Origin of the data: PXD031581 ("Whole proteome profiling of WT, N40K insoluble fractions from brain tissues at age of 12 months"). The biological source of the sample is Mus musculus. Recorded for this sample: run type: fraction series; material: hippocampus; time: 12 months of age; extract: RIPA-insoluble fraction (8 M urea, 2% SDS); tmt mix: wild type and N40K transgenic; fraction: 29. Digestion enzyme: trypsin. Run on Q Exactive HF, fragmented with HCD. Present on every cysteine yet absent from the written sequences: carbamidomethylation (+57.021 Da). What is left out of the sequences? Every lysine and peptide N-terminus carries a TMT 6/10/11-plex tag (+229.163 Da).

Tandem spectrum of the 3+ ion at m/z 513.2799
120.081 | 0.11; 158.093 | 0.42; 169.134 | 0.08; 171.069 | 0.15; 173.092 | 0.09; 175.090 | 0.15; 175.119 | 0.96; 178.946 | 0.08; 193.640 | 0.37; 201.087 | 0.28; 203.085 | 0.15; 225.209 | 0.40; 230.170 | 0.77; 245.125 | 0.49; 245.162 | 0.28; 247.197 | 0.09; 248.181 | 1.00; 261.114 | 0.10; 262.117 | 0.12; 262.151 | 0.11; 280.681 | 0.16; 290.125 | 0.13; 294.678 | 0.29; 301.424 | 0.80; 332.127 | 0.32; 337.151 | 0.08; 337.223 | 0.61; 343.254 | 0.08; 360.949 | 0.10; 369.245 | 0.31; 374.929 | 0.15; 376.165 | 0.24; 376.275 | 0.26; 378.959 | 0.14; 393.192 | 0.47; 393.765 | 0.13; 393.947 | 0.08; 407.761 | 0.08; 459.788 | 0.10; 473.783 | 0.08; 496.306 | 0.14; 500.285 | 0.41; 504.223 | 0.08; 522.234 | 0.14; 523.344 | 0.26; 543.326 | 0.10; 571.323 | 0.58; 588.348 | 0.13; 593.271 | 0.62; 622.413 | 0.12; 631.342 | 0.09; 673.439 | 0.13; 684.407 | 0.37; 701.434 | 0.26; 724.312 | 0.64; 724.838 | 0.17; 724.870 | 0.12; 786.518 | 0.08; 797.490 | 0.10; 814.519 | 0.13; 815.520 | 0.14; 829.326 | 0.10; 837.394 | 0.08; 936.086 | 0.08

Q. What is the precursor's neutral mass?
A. Mass (neutral) 1536.818 Da, computed as (m/z − 1.00728) × 3.

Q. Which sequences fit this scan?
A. RMALLMAEMSR (secure)

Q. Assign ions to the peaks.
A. y(1) at 175.119, y(2) at 262.151, y(3) at 393.192, y(4) at 522.234, y(5) at 593.271, y(6) at 724.312, y(7) at 837.394, b(1)^2 at 193.640, b(3) at 588.348, b(3)^2 at 294.678, b(4) at 701.434, b(5) at 814.519, b(5)^2 at 407.761, y(1)-NH3 at 158.093, y(2)-NH3 at 245.125, y(3)-NH3 at 376.165, y(4)-H2O at 504.223, b(2)-NH3 at 500.285, b(3)-NH3 at 571.323, b(4)-NH3 at 684.407, b(5)-NH3 at 797.490, a(4) at 673.439, a(5) at 786.518, AE-CO internal at 173.092, MA-CO internal at 175.090, AE internal at 201.087, MA internal at 203.085, MAE internal at 332.127, cleaved tag at 230.170

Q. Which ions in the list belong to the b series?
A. b1, b3, b4 and b5.

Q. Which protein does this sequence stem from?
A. Vinculin (Vcl, Q64727), residues 925 to 935.

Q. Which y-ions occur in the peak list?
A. y1, y2, y3, y4, y5, y6 and y7.